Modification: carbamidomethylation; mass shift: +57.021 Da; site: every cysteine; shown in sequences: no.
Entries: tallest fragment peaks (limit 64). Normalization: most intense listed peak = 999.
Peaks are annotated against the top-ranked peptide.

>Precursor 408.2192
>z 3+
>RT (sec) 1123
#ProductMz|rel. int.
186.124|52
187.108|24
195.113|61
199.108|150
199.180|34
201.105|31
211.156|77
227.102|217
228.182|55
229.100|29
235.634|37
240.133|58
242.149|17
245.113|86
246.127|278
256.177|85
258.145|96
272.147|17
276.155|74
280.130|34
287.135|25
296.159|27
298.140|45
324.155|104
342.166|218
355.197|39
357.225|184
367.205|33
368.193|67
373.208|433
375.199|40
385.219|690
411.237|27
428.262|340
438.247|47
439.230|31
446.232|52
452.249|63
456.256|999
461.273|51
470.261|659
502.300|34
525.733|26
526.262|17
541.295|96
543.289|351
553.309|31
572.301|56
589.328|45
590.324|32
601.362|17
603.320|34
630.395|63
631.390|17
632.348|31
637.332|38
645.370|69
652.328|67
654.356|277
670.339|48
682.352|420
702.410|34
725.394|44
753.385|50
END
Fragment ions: 276.155 [y2 +EK], 373.208 [y3 +P], 187.108 [y3(2+)], 470.261 [y4 +P], 235.634 [y4(2+)], 541.295 [y5 +A], 670.339 [y6 +E], 256.177 [b2 +RV], 385.219 [b3 +E], 456.256 [b4 +A], 553.309 [b5 +P], 682.352 [b6 +E], 753.385 [b7 +A], 258.145 [y2-H2O], 355.197 [y3-H2O], 452.249 [y4-H2O], 652.328 [y6-H2O], 375.199 [y7-H2O(2+)], 367.205 [b3-H2O], 368.193 [b3-NH3], 438.247 [b4-H2O], 439.230 [b4-NH3], 228.182 [a2], 357.225 [a3], 428.262 [a4], 654.356 [a6], 725.394 [a7], 195.113 [internal PP], 199.108 [internal PE-CO], 227.102 [internal PE], 280.130 [internal EAP-H2O], 298.140 [internal EAP], 324.155 [internal PPE]
Best candidate: RVEAPEAPPEK - 0.99
Formula: C53H87N15O18; Mass error: +0.3 ppm; Matched intensity: 74%; Bond coverage: 8 of 10; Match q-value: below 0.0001; Protein match: Serine/threonine-protein kinase (LMXM_25_2340, E9AXW8); Position in protein: 30-40; Precursor neutral mass: 1221.636 Da; Residues whose order the peaks leave open: R1-V2, E10-K11

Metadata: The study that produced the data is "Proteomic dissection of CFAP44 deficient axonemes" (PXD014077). This one is from Leishmania mexicana MHOM/GT/2001/U1103. Conditions of this sample: strain: MHOM/GT/2001/U1103 Cas9 T7; material: flagellar skeletons (axonemes) of promastigotes; genotype: parental (Cas9 T7); extract: detergent- and salt-insoluble flagellar skeleton fraction. The peptides result from digestion with trypsin. The measurements used Q Exactive as the mass spectrometer and HCD for fragmentation.